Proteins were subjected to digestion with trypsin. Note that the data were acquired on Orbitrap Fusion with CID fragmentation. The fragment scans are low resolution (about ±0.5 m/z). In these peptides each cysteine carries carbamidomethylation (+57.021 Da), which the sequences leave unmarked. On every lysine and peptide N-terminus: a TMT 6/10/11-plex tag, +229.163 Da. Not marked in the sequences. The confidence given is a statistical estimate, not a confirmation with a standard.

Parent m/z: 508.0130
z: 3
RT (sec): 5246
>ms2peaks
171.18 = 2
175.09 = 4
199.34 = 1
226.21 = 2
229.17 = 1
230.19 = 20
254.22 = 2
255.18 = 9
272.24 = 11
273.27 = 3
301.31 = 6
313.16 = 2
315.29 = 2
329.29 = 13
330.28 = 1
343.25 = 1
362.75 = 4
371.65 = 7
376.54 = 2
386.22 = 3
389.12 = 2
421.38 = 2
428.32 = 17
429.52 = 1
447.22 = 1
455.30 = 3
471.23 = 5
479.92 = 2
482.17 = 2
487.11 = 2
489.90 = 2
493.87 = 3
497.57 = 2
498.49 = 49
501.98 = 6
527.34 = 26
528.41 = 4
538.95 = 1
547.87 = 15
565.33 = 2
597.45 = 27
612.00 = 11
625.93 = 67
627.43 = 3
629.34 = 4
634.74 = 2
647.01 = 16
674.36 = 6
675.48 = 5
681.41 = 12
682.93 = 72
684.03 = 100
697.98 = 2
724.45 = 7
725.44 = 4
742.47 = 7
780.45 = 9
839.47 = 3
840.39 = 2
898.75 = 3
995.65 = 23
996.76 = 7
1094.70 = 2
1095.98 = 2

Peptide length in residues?
Number of residues: 10.

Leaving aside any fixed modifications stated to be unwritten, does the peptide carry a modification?
Modifications to report: none.

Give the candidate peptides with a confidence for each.
#1 VVVPGVLKPR - 99%

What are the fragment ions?
175.09,y1
254.22,y2-H2O
255.18,y2-NH3 or b3-H2O++
272.24,y2
301.31,a1
315.29,y3++
329.29,b1
371.65,y4++
428.32,b2
429.52,b2 M+1
498.49,y7++
527.34,b3
528.41,b3 M+1
547.87,y8++
597.45,y9++
625.93,b8++
629.34,y3
674.36,b9++
681.41,b5
724.45,y4-H2O
742.47,y4
780.45,b6
995.65,y7
996.76,y7 M+1
1094.70,y8

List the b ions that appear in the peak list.
b1, b2, b3, b5, b6, b8 and b9.